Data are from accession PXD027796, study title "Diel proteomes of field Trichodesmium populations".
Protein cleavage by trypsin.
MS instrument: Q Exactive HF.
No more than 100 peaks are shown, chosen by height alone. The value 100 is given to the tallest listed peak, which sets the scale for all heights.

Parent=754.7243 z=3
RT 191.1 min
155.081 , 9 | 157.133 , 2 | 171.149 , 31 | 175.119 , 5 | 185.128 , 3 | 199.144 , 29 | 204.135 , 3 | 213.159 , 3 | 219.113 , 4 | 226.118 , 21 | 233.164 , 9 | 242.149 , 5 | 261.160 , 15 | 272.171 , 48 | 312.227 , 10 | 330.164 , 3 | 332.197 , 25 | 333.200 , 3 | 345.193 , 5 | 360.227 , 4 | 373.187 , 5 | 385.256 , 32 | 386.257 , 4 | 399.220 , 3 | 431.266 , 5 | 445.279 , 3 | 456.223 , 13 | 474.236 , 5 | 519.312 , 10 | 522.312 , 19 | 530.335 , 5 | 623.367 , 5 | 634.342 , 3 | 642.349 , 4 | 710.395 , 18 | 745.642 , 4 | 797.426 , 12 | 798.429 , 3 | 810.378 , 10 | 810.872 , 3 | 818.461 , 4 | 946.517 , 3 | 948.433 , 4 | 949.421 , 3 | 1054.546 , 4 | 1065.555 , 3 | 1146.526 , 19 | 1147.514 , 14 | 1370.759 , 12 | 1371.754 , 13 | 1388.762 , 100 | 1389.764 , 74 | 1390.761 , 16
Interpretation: VVLFALPGAFTPTC[Trioxidation]SSTHLPR
Probability correct: 90%
Calculated monoisotopic mass: 2261.1514 Da
Mass error: -0.2 ppm
Backbone bonds with an ion: 13 of 20
Order taken from the database: F4-A5, P7-T11, P12-T13
Matched peaks: 175.119 y1 +R, 272.171 y2 +P, 385.256 y3 +L, 522.312 y4 +H, 623.367 y5 +T, 710.395 y6 +S, 797.426 y7 +S, 399.220 y7^2+, 948.433 y8 +C[Trioxidation], 1146.526 y10 +PT, 810.378 y15^2+, 199.144 b2 +VV, 312.227 b3 +L, 530.335 b5 +FA, 171.149 a2, 155.081 int. PG, 157.133 int. AL-CO, 185.128 int. AL, 213.159 int. VL, 219.113 int. FA, 226.118 int. PGA, 233.164 int. LF-CO, 261.160 int. LF, 332.197 int. LFA, 360.227 int. VLF, 373.187 int. PGAF, 431.266 int. VLFA, 445.279 int. LFAL, 474.236 int. PGAFT, 333.200 int. LFA isotope, 386.257 y3 isotope, 798.429 y7 isotope, 810.872 y15^2+ isotope